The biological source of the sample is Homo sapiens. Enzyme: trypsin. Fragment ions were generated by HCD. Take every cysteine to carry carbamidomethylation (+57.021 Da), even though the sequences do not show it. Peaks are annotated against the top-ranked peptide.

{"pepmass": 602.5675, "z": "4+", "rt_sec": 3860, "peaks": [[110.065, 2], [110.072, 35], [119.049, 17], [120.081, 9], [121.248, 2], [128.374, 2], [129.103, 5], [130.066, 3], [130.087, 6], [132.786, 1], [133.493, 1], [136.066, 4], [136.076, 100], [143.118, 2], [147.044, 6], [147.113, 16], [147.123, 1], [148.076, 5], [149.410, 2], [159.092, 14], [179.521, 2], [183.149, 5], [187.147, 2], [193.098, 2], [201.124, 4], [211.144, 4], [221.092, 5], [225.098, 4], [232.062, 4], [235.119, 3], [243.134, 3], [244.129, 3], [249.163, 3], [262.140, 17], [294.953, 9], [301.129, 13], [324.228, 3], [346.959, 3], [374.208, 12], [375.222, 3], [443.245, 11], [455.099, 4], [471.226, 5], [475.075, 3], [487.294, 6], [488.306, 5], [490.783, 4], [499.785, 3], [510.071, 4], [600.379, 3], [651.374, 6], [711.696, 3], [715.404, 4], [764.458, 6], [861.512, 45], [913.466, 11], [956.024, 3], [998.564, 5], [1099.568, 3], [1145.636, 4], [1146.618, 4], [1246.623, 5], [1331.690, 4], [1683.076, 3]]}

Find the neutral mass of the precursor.
The calculation (m/z − 1.00728) × 4 returns 2406.241 Da.

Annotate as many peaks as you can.
y1 +K = 147.113; y2 +D = 262.140; y3 +L = 375.222; y4 +L = 488.306; y5 +Y = 651.374; y6 +L = 764.458; y7 +P = 861.512; y8 +H = 998.564; y8^2+ = 499.785; y9 +F = 1145.636; y10 +W = 1331.690; y15^2+ = 956.024; b2 +YG = 221.092; y1-H2O = 129.103; y1-NH3 = 130.087; y2-H2O = 244.129; y8-H2O^2+ = 490.783; a2 = 193.098; internal PL-CO = 183.149; internal SL = 201.124; internal PL = 211.144; internal HS = 225.098; internal HP = 235.119; internal LE = 243.134; internal YH = 301.129; internal PLY = 374.208; internal PLYL = 487.294; internal PLYLL = 600.379; internal PLYLLD = 715.404; immonium H = 110.072; immonium F = 120.081; immonium Y = 136.076; immonium W = 159.092

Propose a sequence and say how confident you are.
1. YGLYHSLLEWFHPLYLLDK (prob. 99%)

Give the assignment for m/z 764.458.
It is y6 at m/z 764.458: the last 6 residues (LYLLDK), charge 1+.

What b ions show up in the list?
b2.

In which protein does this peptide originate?
Tissue alpha-L-fucosidase (FUCA1, P04066), residues 179 to 197.

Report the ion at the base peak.
m/z 136.076 corresponds to immonium Y, i.e. the immonium ion of tyrosine.